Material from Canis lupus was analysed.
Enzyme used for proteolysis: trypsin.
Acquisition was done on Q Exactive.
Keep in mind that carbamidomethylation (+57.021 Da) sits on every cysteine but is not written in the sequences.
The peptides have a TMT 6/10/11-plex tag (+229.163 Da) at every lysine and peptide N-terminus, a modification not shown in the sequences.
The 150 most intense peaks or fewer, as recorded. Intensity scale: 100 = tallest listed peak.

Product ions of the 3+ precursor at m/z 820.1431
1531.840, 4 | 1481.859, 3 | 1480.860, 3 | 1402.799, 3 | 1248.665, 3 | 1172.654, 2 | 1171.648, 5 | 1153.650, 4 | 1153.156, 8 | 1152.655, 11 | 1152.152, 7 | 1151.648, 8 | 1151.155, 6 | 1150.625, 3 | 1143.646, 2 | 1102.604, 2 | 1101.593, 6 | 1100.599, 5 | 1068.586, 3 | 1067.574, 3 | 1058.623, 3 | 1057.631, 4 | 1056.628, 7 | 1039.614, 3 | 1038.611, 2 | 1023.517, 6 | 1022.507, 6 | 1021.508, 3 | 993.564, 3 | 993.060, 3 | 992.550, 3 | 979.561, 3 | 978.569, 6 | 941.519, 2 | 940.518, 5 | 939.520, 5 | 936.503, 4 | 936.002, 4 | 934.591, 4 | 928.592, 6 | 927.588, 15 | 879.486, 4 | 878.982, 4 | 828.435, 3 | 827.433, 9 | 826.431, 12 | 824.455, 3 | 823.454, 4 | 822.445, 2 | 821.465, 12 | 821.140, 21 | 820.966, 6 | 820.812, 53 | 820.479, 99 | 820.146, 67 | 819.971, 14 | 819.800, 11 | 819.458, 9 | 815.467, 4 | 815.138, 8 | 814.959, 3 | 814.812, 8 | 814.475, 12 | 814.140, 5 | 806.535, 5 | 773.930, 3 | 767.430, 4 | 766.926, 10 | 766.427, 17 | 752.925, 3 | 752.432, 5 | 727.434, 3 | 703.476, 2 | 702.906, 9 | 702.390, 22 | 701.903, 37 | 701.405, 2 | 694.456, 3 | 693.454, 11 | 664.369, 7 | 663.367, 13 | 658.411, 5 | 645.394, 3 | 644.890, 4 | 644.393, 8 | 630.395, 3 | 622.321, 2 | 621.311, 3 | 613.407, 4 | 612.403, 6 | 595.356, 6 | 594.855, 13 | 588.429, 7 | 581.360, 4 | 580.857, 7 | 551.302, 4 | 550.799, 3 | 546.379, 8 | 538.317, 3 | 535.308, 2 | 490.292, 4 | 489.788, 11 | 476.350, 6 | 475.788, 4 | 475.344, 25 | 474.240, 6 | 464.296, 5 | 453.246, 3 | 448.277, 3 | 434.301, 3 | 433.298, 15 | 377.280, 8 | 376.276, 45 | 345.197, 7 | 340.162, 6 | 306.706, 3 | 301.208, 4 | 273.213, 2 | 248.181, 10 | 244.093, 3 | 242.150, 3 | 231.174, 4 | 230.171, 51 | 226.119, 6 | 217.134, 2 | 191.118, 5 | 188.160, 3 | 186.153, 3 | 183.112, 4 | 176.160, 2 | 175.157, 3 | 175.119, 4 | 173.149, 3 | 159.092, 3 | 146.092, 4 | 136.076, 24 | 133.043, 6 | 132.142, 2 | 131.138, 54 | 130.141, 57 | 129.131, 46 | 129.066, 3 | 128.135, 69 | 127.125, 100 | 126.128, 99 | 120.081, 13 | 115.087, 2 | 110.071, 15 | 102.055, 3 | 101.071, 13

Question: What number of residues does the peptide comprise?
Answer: The peptide has 15 residues.

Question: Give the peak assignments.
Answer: y1 +K at 376.28; y2 +V at 475.34; y3 +L at 588.43; y6 +PQN at 927.59; y6^2+ at 464.30; y7 +E at 1056.63; y8 +D at 1171.65; y11 +PLV at 1480.86; b1 +D at 345.20; b2 +E at 474.24; b3 +F at 621.31; b4 +K at 978.57; b4^2+ at 489.79; b5^2+ +P at 538.32; b6^2+ +L at 594.86; b7^2+ +V at 644.39; b8 +D at 1402.80; b8^2+ at 701.90; b9 +E at 1531.84; b9^2+ at 766.43; b10^2+ +P at 814.96; b11^2+ +Q at 878.98; b12^2+ +N at 936.00; b13^2+ +L at 992.55; y7-H2O at 1038.61; parent-H2O^3+ at 814.14; parent-NH3^3+ at 814.48; parent^3+ at 820.15; internal PQ at 226.12; internal PQN at 340.16; internal PQNL at 453.25; imm. Q at 101.07; imm. E at 102.06; imm. F at 120.08; whole tag at 230.17; reporter at 126.13; reporter at 127.13; reporter at 128.14; reporter at 129.13; reporter at 130.14; reporter at 131.14; reporter isotope at 132.14; whole tag isotope at 231.17; y1 isotope at 377.28; y2 isotope at 476.35; b4^2+ isotope at 490.29; b6^2+ isotope at 595.36; b7^2+ isotope at 644.89; b7^2+ 2nd isotope at 645.39; b9^2+ isotope at 766.93; b9^2+ 2nd isotope at 767.43; parent-NH3^3+ isotope at 814.81; b10^2+ isotope at 815.47; parent^3+ isotope at 820.48; parent^3+ 2nd isotope at 820.81; parent^3+ 3rd isotope at 821.14; b11^2+ isotope at 879.49; y6 isotope at 928.59; b12^2+ isotope at 936.50; b13^2+ isotope at 993.06; b13^2+ 2nd isotope at 993.56; y7-H2O isotope at 1039.61; y7 isotope at 1057.63; y8 isotope at 1172.65; y11 isotope at 1481.86

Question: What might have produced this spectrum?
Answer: DEFKPLVDEPQNLVK (99%)